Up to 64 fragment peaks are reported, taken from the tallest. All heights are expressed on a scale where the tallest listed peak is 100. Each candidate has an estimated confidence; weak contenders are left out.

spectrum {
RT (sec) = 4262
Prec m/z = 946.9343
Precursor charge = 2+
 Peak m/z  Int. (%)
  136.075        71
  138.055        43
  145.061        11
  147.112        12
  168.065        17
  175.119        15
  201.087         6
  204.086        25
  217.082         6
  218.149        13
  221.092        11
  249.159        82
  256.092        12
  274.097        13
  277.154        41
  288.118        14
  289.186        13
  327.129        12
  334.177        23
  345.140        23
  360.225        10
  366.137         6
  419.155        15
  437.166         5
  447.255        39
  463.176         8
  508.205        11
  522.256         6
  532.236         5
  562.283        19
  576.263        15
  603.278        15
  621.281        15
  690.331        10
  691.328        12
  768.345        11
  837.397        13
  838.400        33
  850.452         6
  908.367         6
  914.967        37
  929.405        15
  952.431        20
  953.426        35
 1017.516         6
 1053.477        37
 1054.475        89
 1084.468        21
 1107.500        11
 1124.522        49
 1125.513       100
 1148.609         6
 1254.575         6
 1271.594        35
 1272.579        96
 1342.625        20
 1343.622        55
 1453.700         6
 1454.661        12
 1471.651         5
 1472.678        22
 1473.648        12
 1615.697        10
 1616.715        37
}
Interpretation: LYGSEAFATDFQ[+0.9840]DSAAAK 0.99
PTMs: deamidation on Q12
Chemical formula: C84H121N19O31
Precursor mass error: +3.4 ppm
Matched intensity: 65%
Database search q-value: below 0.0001
Protein's organism: Homo sapiens
Observed mass: 1891.854 Da
Annotated peaks:
136.075,imm(Y)
145.061,GS internal
147.112,y1
201.087,EA internal
217.082,SE internal
218.149,y2
221.092,YG internal
249.159,a2
277.154,b2
288.118,SEA internal
289.186,y3
334.177,b3
345.140,GSEA internal
360.225,y4
437.166,YGSE internal
447.255,y5
532.236,b5-18
562.283,y6
603.278,b6-18
621.281,b6
691.328,y7
768.345,b7
838.400,y8
953.426,y9
1054.475,y10
1107.500,y11-18
1125.513,y11
1254.575,y12-18
1272.579,y12
1343.622,y13
1454.661,y14-18
1472.678,y14
1616.715,y16

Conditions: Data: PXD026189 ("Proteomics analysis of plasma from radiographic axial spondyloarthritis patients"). The origin of the sample is Homo sapiens. Experimental condition: material: depleted plasma; treatment: adalimumab; clinical group: axial spondyloarthritis, responder. Cleaved with trypsin. Data were collected on Q Exactive HF.